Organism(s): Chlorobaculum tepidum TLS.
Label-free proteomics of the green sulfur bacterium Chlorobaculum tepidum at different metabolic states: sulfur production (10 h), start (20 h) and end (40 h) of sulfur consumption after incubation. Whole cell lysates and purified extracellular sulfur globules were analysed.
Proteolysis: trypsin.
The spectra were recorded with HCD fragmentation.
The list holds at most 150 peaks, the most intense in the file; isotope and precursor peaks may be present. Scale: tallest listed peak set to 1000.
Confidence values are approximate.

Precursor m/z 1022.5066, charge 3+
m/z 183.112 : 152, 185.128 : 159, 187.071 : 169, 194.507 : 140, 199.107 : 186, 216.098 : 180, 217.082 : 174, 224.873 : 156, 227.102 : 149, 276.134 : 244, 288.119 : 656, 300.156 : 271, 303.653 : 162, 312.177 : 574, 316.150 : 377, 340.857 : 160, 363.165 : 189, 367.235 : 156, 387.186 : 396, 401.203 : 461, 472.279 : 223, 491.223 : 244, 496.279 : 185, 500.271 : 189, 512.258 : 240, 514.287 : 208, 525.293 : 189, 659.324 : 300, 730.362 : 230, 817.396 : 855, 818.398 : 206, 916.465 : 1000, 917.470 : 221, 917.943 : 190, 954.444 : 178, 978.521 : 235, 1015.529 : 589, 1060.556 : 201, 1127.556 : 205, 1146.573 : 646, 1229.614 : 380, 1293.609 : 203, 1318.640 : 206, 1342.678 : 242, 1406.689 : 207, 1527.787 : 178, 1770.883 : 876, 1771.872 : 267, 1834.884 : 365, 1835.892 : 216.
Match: VTDALITNFQQPETTLM[Oxidation]MVVSAFAEHR (probable)
Modifications: oxidation on M17 | Molecular formula: C134H213N35O43S2 | Calculated mass: 3064.4998 Da | Precursor error: -0.6 ppm | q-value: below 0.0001 | From protein: S-adenosylmethionine:tRNA ribosyltransferase-isomerase (queA-2, Q8KCU4) | Residues: 294-320 | Species: Chlorobaculum tepidum | Precursor neutral mass: 3064.498 Da | Stretches of unproven order: V1-D3, I6-Q11, P12-T15, A24-E25, H26-R27
Interpreted peaks: [(916.465, "y(8)"), (1770.883, "y(16)-CH4SO"), (817.396, "y(7)"), (288.119, "int(TDA)"), (1146.573, "y(10)"), (1015.529, "y(9)"), (312.177, "y(2)"), (401.203, "int(TDAL)"), (387.186, "b(4)"), (1229.614, "y(11)-CH4SO"), (316.150, "b(3)"), (1834.884, "y(16)"), (659.324, "y(5)"), (300.156, "int(DAL)"), (1771.872, "y(16)-CH4SO isotope"), (491.223, "int(TNFQ)"), (276.134, "int(FQ)"), (512.258, "y(4)"), (730.362, "y(6)"), (472.279, "a(5)"), (917.470, "y(8) isotope"), (1835.892, "y(16) isotope"), (1406.689, "y(12)"), (818.398, "y(7) isotope"), (1293.609, "y(11)"), (917.943, "y(16)^2+"), (500.271, "b(5)"), (363.165, "int(TNF)"), (199.107, "int(PE-CO)"), (216.098, "int(TN)"), (217.082, "int(TD)"), (187.071, "int(DA)"), (185.128, "int(AL)"), (183.112, "b(2)-H2O"), (227.102, "int(PE)")]